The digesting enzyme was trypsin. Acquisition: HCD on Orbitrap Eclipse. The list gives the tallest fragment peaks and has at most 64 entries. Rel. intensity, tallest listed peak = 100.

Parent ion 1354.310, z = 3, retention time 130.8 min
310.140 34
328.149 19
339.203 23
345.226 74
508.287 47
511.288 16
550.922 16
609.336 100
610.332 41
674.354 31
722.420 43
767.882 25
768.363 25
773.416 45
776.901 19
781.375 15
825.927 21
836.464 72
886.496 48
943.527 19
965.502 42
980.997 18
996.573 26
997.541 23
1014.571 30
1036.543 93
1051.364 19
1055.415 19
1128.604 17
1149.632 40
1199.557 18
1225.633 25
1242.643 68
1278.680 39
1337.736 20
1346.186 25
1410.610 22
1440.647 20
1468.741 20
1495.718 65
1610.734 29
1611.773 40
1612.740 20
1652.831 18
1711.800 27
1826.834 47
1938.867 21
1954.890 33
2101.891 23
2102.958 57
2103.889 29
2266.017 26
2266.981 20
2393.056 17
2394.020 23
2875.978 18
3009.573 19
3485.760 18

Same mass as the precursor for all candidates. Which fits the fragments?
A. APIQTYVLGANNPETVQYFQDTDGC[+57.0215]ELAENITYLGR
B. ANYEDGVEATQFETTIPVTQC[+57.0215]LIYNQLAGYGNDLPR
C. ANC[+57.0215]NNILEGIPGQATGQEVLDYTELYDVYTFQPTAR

Option A. Compare the matched b and y ions: 24 for A, 0 for B and 1 for C.

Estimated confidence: high, 99%
What each peak is: y3 at 345.23, y4 at 508.29, y5 at 609.34, y6 at 722.42, y7 at 836.46, y8 at 965.50, y9 at 1036.54, y10 at 1149.63, y11 at 1278.68, y13 at 1495.72, y14 at 1610.73, y15 at 1711.80, y16 at 1826.83, y17 at 1954.89, y20 at 2393.06, b5 at 511.29, b6 at 674.35, b7 at 773.42, b8 at 886.50, b9 at 943.53, b10 at 1014.57, b11 at 1128.60, b12 at 1242.64, b14 at 1468.74, b10-NH3 at 997.54, b12-NH3 at 1225.63, int. PET-H2O at 310.14, int. PET at 328.15, int. PIQ at 339.20